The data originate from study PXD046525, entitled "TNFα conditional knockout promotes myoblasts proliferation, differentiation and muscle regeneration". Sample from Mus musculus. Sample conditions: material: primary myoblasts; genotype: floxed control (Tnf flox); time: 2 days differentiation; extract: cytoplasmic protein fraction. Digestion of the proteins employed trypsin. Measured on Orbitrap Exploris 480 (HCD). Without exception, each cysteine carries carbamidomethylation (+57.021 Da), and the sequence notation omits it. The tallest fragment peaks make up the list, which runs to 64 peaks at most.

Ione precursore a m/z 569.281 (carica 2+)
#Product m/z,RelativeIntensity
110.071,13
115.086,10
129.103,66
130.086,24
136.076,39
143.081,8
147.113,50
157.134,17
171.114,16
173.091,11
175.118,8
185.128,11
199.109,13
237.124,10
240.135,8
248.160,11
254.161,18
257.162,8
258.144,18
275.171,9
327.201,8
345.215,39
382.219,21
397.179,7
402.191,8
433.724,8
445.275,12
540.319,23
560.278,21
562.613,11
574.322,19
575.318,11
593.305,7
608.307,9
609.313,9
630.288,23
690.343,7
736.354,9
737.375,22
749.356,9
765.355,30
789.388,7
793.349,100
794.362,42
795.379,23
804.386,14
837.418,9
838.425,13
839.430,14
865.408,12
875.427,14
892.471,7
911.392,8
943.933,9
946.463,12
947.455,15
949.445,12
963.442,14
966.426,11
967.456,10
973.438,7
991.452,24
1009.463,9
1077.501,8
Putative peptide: NMRPMYPTK
Probability: 0.99
Lower-ranked matches: -
Mods: none; Monoisotopic mass: 1136.5471 Da; Matched intensity: 43%; Bond coverage: 6 of 8; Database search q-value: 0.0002; From protein: Ectonucleotide pyrophosphatase/phosphodiesterase family member 1 (Enpp1, P06802); Species: Mus musculus; Neutral mass: 1136.547 Da
Annotated peaks: 129.103 is y1-H2O+; 130.086 is y1-NH3+; 136.076 is Imm-Y; 147.113 is y1+; 248.160 is y2+; 327.201 is y3-H2O+; 345.215 is y3+; 397.179 is b6++; 402.191 is b3+; 560.278 is parent-H2O++; 630.288 is b5+; 765.355 is a6+; 793.349 is b6+; 892.471 is y7+; 973.438 is b8-H2O+; 991.452 is b8+
Apparently also in the isolation window: KAVESLMAANEEKER, charge 3, m/z 568.96; its peaks: 175.118 is y1+; 690.343 is y5+; 804.386 is y6+; 875.427 is y7+; 946.463 is y8+; 1077.501 is y9+